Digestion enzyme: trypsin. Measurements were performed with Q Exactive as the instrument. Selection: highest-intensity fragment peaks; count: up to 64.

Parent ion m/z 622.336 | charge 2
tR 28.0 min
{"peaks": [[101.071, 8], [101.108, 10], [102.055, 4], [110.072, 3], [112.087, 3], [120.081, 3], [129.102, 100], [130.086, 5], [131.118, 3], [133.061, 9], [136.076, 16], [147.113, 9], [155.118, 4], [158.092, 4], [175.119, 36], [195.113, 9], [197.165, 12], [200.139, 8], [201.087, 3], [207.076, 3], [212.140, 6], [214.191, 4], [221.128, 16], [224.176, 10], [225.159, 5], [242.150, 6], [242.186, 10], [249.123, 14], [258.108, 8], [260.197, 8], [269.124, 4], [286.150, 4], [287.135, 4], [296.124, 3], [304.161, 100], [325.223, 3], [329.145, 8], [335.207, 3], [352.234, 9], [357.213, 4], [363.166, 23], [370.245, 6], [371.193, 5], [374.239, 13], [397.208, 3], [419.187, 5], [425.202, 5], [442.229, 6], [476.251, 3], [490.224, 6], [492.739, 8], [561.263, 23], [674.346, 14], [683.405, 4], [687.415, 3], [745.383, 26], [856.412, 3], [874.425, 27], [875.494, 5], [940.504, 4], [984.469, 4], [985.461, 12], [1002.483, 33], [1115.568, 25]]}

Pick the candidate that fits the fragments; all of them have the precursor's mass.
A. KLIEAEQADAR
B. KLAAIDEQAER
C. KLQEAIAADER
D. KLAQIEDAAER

It is C, KLQEAIAADER.

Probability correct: 0.99
Peaks accounted for: y1 175.119, y2 304.161, y3 419.187, y4 490.224, y5 561.263, y6 674.346, y7 745.383, y8 874.425, y9 1002.483, y10 1115.568, b2 242.186, b3 370.245, b6 683.405, b9 940.504, y1-17 158.092, y2-18 286.150, y2-17 287.135, y8-18 856.412, y9-18 984.469, y9-17 985.461, y9-18(2+) 492.739, b2-18 224.176, b2-17 225.159, b3-18 352.234, a1 101.108, a2 214.191, internal EA 201.087, internal LQ 242.150, internal QE 258.108, internal QEA 329.145, internal LQE 371.193, internal LQEA 442.229, immonium Q 101.071, immonium E 102.055, immonium R-17 112.087